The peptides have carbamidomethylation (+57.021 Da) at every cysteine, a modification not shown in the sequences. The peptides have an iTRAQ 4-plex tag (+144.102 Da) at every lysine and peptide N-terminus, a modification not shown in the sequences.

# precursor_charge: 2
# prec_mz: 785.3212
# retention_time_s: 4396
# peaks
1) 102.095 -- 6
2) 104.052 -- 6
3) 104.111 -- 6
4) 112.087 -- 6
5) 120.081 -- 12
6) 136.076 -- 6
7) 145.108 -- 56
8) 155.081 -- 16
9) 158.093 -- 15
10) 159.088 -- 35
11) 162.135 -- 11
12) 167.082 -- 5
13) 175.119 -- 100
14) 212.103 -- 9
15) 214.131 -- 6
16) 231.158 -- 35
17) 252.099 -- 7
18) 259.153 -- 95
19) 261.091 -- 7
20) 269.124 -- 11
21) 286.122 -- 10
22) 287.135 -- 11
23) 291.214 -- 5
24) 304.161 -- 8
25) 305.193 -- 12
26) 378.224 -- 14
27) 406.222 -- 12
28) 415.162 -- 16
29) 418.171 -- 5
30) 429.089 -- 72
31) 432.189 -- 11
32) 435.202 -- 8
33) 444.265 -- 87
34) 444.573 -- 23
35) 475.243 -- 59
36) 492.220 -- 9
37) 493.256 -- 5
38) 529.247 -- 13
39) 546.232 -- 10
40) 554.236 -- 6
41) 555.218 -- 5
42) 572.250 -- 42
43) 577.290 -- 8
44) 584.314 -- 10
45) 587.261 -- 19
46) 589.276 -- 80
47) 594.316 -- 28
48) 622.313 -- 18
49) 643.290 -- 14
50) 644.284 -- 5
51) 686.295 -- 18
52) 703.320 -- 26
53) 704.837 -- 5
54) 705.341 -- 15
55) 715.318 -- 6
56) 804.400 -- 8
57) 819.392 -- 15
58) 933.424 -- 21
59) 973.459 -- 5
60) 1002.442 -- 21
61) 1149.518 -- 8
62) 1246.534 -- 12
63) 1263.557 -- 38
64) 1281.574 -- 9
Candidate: NFS[Phospho]FM[Oxidation]NPGMER
Probability correct: 99%
Other contenders: none found
Error: +0.2 ppm | Intensity explained: 57% | Source protein: Protein kinase C theta type (PRKCQ, Q04759) | Location: 693-703
Labelled peaks: y_1 = 175.119, y_2 = 304.161, y_3 = 435.202, y_4 = 492.220, y_5 = 589.276, y_6 = 703.320, b_1 = 259.153, b_2 = 406.222, y_1-NH3 = 158.093, y_2-NH3 = 287.135, y_3-NH3 = 418.171, y_5-NH3 = 572.250, y_6-NH3 = 686.295, y_8-CH4SO = 933.424, b_3-H3PO4 = 475.243, b_4-H3PO4 = 622.313, a_1 = 231.158, a_2 = 378.224, int. PG = 155.081, int. NP = 212.103, int. ME = 261.091, int. NPG = 269.124, int. PGM = 286.122, int. PGME = 415.162, imm. M = 104.052, imm. R-NH3 = 112.087, imm. F = 120.081, intact tag = 145.108

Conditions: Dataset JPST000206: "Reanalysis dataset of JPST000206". Material from Homo sapiens was analysed. Recorded for this sample: strain: HCT116; material: cells; extract: IMAC phosphopeptide enrichment; itraq mix: metastatic clone (116, 117) and non-metastatic parent clone (114, 115). Cleavage enzyme: trypsin. The instrument in this experiment was LTQ Orbitrap Velos.